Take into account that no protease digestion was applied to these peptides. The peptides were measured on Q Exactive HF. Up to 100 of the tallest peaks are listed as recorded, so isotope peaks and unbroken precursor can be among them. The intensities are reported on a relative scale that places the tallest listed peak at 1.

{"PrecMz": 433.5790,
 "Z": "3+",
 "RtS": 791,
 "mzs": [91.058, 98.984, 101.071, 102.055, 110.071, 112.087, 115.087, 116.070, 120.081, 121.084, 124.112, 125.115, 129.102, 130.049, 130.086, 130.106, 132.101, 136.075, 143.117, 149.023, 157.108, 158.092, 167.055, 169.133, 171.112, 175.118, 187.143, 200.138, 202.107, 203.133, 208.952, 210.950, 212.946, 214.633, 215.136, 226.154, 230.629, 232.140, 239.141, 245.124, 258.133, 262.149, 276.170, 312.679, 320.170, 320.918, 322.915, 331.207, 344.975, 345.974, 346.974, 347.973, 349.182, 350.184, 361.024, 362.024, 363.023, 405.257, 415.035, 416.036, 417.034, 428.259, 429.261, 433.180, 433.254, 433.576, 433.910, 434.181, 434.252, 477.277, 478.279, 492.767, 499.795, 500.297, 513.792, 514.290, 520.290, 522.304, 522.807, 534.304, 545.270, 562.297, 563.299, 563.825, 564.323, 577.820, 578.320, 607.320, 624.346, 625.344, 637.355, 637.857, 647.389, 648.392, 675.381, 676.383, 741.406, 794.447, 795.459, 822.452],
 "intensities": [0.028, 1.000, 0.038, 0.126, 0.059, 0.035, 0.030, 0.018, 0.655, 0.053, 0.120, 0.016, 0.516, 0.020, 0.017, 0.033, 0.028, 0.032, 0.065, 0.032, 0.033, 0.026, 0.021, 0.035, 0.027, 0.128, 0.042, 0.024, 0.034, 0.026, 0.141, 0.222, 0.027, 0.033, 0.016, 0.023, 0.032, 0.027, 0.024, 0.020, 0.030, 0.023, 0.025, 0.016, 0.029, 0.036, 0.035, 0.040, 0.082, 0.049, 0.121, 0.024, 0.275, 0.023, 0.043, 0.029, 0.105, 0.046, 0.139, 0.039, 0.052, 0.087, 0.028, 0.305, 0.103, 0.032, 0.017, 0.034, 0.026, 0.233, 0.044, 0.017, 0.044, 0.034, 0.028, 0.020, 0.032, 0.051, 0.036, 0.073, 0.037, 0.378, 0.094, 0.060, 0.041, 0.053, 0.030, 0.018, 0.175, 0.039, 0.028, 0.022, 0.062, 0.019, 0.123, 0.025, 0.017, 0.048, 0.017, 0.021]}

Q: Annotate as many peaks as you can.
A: immonium F at 120.081, b4 at 562.297, y3 at 349.182, y4 at 477.277, y5 at 624.346, y1 at 175.118, immonium E at 102.055, b5 at 675.381, b4 M+1 at 563.299, a4 at 534.304, a5 at 647.389, immonium F M+1 at 121.084, a3 at 405.257, y4 M+1 at 478.279, y5 M+1 at 625.344, b4-NH3 at 545.270, immonium R-NH3 at 112.087, y1-H2O at 157.108, precursor+++ at 433.576, y4-NH3++ at 230.629, immonium Y at 136.075, b2 at 320.170, y1-NH3 at 158.092, b5 M+1 at 676.383, y4++ at 239.141, y3 M+1 at 350.184, y2 at 262.149, b6 at 822.452, y2-NH3 at 245.124, a5 M+1 at 648.392, y5-NH3 at 607.320, precursor+++ M+1 at 433.910, y5++ at 312.679

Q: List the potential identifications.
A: RYIEIFKSSR [99%]

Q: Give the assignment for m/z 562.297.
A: m/z 562.297 is b4: the first 4 residues (RYIE), charge 1+.

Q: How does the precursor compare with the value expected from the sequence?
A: The theoretical value, m/z 433.5787, yields a relative error of +0.7 ppm.

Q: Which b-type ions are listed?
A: b2, b4, b5 and b6.

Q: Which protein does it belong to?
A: Heterogeneous nuclear ribonucleoprotein H (HNRNPH1, P31943), residues 179 to 188 (shared; other genes: 1).